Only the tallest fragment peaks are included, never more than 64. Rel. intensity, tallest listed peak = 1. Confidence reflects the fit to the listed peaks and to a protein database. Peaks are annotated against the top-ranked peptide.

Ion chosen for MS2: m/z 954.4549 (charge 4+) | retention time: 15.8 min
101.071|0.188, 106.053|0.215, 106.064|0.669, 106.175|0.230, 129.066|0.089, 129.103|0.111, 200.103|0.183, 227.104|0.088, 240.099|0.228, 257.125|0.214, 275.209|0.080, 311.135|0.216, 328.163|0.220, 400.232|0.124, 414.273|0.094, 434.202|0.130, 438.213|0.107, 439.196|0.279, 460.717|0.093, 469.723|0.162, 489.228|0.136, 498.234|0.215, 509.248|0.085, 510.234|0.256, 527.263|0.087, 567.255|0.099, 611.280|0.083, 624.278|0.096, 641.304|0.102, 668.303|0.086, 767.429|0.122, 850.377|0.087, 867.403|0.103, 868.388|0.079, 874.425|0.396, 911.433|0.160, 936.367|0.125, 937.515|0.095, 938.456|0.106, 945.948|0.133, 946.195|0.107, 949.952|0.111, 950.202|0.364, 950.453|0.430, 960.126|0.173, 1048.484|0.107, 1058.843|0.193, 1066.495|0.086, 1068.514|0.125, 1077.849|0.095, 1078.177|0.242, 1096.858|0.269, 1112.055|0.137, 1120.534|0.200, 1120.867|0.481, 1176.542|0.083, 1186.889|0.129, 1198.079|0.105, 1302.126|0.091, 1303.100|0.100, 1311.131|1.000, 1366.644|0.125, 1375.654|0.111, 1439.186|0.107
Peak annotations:
mz,ion
275.209,y2
767.429,y6
1068.514,y9
1112.055,y20^2+
1198.079,y22^2+
1311.131,y24^2+
874.425,y24^3+
1439.186,y27^2+
1058.843,y30^3+
1077.849,y31^3+
1096.858,y32^3+
1120.534,y33^3+
1186.889,y35^3+
257.125,b2
328.163,b3
527.263,b5
641.304,b7
867.403,b9
938.456,b10
1066.495,b12
850.377,b26^3+
129.103,y1-H2O
1302.126,y24-H2O^2+
1366.644,y25-NH3^2+
240.099,b2-NH3
311.135,b3-NH3
438.213,b4-H2O
439.196,b4-NH3
509.248,b5-H2O
510.234,b5-NH3
567.255,b6-NH3
624.278,b7-NH3
1048.484,b12-H2O
1176.542,b13-H2O
101.071,a1
949.952,p-H2O^4+
950.202,p-NH3^4+
129.066,internal-AG
200.103,internal-QA
227.104,internal-PE
950.453,p-NH3^4+ iso1
1078.177,y31^3+ iso1
1120.867,y33^3+ iso1
Sequences that fit: {"QQAQAGGPEAGAQPEGDAGARKQDDDVVDADYTEVKK": "strong"}
PTMs: none
Precursor error: +5.9 ppm
Matched intensity: 71%
Backbone bonds with an ion: 16 of 36
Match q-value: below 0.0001
Species: Nitratidesulfovibrio vulgaris

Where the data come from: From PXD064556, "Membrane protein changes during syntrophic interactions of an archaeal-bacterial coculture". The study covers Nitratidesulfovibrio vulgaris str. Hildenborough and Methanococcus maripaludis S2. The enzyme used for digestion was trypsin. Instrument: Orbitrap Exploris 480; fragmentation: HCD.